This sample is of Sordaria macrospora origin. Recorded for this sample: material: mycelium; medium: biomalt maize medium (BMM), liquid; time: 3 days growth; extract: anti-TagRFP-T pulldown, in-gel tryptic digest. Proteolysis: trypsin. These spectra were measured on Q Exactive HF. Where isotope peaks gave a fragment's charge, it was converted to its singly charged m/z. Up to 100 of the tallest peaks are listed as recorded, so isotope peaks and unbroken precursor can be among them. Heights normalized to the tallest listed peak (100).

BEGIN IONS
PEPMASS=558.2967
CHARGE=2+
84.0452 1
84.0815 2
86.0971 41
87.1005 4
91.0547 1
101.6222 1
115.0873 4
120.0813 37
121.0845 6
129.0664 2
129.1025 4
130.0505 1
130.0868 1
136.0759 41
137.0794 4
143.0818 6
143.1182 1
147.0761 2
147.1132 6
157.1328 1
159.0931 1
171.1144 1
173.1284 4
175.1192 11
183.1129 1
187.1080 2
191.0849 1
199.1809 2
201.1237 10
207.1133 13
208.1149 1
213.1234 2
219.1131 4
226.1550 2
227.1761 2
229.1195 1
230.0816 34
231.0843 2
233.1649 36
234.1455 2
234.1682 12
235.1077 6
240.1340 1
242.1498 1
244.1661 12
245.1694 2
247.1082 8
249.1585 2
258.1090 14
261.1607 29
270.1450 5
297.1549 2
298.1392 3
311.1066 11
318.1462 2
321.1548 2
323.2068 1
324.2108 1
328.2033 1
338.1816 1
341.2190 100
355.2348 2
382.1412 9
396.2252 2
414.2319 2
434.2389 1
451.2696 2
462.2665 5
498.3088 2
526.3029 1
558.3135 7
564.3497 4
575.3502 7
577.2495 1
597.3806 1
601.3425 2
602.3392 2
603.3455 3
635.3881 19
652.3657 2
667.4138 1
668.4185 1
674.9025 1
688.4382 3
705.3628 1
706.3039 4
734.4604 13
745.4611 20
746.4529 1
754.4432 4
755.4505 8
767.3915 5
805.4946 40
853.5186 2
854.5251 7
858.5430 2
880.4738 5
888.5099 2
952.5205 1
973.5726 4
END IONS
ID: YM[Oxidation]AVALLYR (90%)
Molecular formula: C52H82N12O13S | Mass error: -5.1 ppm | From protein: Tubulin alpha chain (SMACR_04628, A0A8S9A4Y9) | Protein positions: 313-321 | Residues the ladder does not order: none
Fragment ions:
immonium L/I	86.10
immonium L/I iso1	87.10
immonium Y	136.08
immonium Y iso1	137.08
y1	175.12
int(AVA)	242.15
b2-CH4SO	247.11
b2	311.11
b3-CH4SO	318.15
y2-NH3	321.15
y2	338.18
int(AVAL)	355.23
b3	382.14
y3-NH3	434.24
y3	451.27
precursor-CH4SO 2+	526.30
y4	564.35
y5	635.39
y6	734.46
y7	805.49
y8	952.52